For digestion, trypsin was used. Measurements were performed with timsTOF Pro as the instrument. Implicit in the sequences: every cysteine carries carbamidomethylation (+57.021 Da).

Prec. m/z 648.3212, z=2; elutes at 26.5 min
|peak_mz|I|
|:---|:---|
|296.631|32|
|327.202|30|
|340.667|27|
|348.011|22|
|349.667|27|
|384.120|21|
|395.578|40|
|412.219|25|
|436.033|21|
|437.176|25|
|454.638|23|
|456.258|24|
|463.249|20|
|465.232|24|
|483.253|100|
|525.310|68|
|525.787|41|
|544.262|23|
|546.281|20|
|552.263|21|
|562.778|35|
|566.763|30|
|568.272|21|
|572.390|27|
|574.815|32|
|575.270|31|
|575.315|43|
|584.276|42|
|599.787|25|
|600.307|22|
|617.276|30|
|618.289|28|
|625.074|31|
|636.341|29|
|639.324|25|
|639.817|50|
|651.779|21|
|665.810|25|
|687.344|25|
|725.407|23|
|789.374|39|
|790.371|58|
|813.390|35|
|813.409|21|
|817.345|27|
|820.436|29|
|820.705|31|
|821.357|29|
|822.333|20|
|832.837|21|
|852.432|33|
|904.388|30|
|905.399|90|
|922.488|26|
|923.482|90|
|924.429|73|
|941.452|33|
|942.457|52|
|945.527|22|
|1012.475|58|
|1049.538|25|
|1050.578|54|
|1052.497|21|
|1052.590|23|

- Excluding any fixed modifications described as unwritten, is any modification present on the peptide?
  None.

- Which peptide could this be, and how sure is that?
  PGSLQCQLQHK
ID confidence: very strong, 99%
Also possible: none close

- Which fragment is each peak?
  y4 at 525.310 | y6 at 813.390 | y7 at 941.452 | b5 at 483.253 | b9 at 1012.475 | b10^2 at 575.270 | y5-17 at 636.341 | y7-17 at 924.429 | y9-17^2 at 562.778 | b10-17^2 at 566.763 | p-18^2 at 639.324 | p-17^2 at 639.817

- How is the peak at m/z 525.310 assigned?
  m/z 525.310 is identified as y4, representing the last 4 residues (LQHK), charge 1+.

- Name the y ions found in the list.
  y4, y6 and y7.

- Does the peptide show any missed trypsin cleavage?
  Zero missed sites.

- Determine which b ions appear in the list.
  b5, b9 and b10.